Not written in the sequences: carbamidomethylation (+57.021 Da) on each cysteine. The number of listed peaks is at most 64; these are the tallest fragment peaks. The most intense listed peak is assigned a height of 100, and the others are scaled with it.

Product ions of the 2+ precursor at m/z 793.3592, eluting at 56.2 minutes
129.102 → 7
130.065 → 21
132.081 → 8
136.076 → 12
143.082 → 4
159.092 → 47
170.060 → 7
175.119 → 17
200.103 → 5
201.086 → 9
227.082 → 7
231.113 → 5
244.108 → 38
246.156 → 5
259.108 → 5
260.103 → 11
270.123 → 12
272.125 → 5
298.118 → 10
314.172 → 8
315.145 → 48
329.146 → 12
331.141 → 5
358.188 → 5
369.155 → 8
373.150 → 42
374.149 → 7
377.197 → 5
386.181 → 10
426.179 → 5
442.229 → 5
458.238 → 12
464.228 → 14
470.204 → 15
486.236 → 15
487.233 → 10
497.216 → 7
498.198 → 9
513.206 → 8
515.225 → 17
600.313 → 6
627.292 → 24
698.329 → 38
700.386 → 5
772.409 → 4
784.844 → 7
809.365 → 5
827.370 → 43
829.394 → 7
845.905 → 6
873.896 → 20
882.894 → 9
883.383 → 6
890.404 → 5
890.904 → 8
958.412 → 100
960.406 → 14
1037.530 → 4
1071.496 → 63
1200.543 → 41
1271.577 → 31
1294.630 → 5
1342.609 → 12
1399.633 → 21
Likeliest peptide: WGAAEIMEAYSMAR - 0.99
Modified residues: none | Molecular formula: C69H104N18O21S2 | Explained intensity: 67% | Protein match: Voltage-gated potassium channel subunit beta-3 (KCNAB3, O43448) | Neutral mass: 1584.704 Da | Order not fixed by the main ion series: none
Matched peaks: y8 (958.41); y9 (1071.50); b3 (315.15); imm W (159.09); y7 (827.37); y10 (1200.54); b2 (244.11); y6 (698.33); y11 (1271.58); y5 (627.29); y13 (1399.63); y1 (175.12); b5 (515.23); y4 (464.23); y12 (1342.61); int. GAAE (329.15); imm Y (136.08); a5 (487.23); b4 (386.18); int. AE (201.09); int. AEI (314.17); b5-H2O (497.22); precursor-NH3^2 (784.84); a4 (358.19); y3 (377.20); y2 (246.16); y7-H2O (809.37); int. AAE (272.13); int. GAA (200.10); int. AA (143.08)

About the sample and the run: Sample from Homo sapiens. The digest was prepared with trypsin. MS2 fragmentation method: HCD.